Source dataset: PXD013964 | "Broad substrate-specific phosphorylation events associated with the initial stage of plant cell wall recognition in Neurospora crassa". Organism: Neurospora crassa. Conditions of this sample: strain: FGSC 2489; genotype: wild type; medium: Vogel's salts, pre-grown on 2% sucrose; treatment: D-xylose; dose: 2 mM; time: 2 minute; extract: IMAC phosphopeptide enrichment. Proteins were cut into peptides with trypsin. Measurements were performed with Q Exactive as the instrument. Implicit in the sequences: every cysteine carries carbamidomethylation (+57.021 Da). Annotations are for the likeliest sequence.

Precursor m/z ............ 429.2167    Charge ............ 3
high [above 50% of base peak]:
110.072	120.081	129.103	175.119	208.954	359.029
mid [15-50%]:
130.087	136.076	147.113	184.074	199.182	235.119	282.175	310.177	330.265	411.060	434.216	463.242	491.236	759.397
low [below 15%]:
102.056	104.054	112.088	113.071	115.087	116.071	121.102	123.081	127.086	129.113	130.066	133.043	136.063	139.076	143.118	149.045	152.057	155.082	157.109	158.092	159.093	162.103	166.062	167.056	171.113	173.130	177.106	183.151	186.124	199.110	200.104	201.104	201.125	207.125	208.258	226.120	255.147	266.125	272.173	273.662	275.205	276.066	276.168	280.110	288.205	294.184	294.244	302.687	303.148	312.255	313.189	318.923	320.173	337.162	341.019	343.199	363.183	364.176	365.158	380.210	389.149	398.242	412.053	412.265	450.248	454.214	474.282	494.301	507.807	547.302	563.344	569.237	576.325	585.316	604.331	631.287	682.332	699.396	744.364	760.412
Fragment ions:
m/z 147.11: y1
m/z 294.18: y2
m/z 454.21: y3
m/z 569.24: y4
m/z 682.33: y5
m/z 320.17: b2
m/z 434.22: b3
m/z 491.24: b4
m/z 604.33: b5
m/z 129.10: y1-H2O
m/z 130.09: y1-NH3
m/z 303.15: b2-NH3
m/z 699.40: b6-H2O
m/z 129.11: a1
m/z 463.24: a4
m/z 576.33: a5
m/z 389.15: int. IDC
m/z 398.24: int. NGII
m/z 112.09: imm(R-NH3)
m/z 120.08: imm(F)
m/z 133.04: imm(C(cam))
m/z 136.08: imm(Y)
Sequences that fit:
#1 RYNGIIDCFK [confident]
Modifications: only the fixed ones | Molecular formula: C57H88N16O16S | Calculated mass: 1284.6285 Da | Mass error: -0.2 ppm | Intensity explained: 35% | Backbone bonds with an ion: 8 of 9 | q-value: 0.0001 | Protein match: ADP,ATP carrier protein (aac, P02723) | Residues: 56-65 | Observed mass: 1284.628 Da | Order taken from the database: R1-Y2